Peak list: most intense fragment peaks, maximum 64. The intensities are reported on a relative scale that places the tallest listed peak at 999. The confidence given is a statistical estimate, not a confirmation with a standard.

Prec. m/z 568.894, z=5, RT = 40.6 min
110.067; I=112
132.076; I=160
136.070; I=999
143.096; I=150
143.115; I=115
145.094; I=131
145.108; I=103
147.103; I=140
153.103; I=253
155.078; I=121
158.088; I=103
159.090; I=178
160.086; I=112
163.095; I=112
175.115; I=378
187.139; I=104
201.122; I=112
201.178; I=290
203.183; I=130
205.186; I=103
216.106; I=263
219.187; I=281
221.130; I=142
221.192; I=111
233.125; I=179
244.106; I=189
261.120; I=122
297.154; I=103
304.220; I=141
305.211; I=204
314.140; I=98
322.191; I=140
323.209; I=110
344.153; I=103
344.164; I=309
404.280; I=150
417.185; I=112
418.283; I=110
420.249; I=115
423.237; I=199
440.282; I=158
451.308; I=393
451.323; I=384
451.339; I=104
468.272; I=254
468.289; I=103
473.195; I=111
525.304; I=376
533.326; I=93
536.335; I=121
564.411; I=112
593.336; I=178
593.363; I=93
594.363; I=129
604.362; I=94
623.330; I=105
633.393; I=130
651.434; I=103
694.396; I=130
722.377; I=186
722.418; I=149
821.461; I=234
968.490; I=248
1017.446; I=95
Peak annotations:
322.191  y2 +FR
423.237  y3 +T
593.336  y5 +GL
722.377  y6 +E
468.272  b1 +(+304.21)-Y
525.304  b2 +G
821.461  b5 +PAQ
968.490  b6 +M(+15.99)
440.282  a1
594.363  a3
Peptide call: (+304.21)-YGPAQM(+15.99)PYTLLYPSSEEGLTFR - 90%
Calculated mass: 2839.4045 Da; Explained intensity: 19%; Cleavages seen: 8 of 21; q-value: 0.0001; Order taken from the database: P3-Q5, P7-E16, G18-L19, F21-R22

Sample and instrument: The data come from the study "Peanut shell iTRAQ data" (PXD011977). In terms of species, the sample is from Arachis hypogaea. Experimental condition: run type: fraction series; material: shell; extract: high-pH reversed-phase peptide fraction; itraq channels: mixed treatment conditions. Peptides were generated by digestion with trypsin. The experiment used TripleTOF 5600 as its mass spectrometer.